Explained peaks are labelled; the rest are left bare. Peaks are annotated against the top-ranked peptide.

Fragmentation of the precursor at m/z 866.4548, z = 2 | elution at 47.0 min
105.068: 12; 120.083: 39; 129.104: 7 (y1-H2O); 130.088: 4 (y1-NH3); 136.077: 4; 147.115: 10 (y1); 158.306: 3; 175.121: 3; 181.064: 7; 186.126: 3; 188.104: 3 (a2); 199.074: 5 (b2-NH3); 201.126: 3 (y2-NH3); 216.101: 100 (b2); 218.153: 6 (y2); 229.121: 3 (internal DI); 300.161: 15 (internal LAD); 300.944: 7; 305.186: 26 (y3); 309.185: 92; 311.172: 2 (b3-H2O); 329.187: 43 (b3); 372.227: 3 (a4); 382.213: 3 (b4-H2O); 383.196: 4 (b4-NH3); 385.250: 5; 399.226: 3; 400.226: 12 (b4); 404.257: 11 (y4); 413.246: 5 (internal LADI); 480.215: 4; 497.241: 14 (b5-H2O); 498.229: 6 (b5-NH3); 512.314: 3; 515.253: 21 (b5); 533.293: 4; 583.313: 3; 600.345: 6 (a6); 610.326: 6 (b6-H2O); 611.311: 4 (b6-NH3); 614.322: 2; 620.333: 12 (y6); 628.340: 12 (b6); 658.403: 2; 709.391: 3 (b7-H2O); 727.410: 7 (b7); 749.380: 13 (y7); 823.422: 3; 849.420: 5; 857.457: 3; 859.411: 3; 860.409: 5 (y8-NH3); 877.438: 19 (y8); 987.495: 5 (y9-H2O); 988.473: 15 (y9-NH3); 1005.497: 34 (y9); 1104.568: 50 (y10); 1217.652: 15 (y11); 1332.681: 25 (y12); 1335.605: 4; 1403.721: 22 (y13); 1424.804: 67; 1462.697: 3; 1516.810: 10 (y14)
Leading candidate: SQLADIVQQESEVSAK (0.99)
PTMs: none; Monoisotopic mass: 1730.8687 Da; Error: +15.2 ppm; Matched intensity: 67%; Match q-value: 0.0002; Stretches of unproven order: S1-Q2, S11-E12

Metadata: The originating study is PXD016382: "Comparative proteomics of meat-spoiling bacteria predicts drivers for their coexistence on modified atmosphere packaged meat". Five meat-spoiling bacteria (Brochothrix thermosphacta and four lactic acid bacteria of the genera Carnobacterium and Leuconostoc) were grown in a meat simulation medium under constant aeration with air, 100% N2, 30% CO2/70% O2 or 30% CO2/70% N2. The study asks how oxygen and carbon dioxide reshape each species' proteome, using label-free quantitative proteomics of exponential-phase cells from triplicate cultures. Sample conditions: material: bacterial cells; medium: meat simulation medium; time: exponential growth phase. Enzyme used for proteolysis: trypsin. Instrument used: Q Exactive HF-X. Fragmentation used: HCD.